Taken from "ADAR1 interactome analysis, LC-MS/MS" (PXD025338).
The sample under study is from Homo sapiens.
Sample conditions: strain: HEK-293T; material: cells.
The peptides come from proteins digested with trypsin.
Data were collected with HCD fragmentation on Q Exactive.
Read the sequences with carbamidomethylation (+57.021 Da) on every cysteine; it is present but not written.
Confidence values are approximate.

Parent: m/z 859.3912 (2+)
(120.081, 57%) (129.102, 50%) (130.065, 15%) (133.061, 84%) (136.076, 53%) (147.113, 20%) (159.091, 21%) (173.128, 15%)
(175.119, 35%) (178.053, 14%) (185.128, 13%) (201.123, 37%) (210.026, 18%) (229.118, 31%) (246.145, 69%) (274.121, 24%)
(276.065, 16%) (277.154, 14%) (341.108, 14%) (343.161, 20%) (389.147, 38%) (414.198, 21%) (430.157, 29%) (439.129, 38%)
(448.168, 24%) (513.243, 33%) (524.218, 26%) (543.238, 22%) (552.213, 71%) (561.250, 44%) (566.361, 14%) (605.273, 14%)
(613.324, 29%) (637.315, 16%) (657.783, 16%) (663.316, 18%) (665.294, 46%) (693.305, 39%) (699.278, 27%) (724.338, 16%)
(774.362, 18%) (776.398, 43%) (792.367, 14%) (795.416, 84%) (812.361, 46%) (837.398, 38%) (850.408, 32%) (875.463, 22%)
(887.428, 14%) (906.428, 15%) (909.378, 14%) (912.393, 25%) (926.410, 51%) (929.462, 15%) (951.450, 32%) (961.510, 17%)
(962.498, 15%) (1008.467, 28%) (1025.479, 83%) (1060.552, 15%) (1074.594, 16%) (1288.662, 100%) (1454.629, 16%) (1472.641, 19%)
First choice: ICDYLFNVSDSSALN
Certainty: 0.99
Modifications: only the fixed ones | Chemical formula: C74H112N18O27S | Explained intensity: 47% | Bonds covered: 9 of 14 | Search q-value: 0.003 | Organism: Homo sapiens | Termini: one end was not made by the enzyme | Stretches of unproven order: I1-C2, S9-A13
Peak identities: Imm-F at 120.081; y1 at 133.061; Imm-Y at 136.076; int AL at 185.128; y2-17 at 229.118; y2 at 246.145; b2 at 274.121; int CD at 276.065; int YL at 277.154; b3 at 389.147; int CDY at 439.129; a4 at 524.218; b4 at 552.213; b5 at 665.294; y7 at 693.305; y8-18 at 774.362; y8 at 792.367; b6 at 812.361; y9 at 906.428; b7-17 at 909.378; b7 at 926.410; b8-17 at 1008.467; b8 at 1025.479; b13-18 at 1454.629; b13 at 1472.641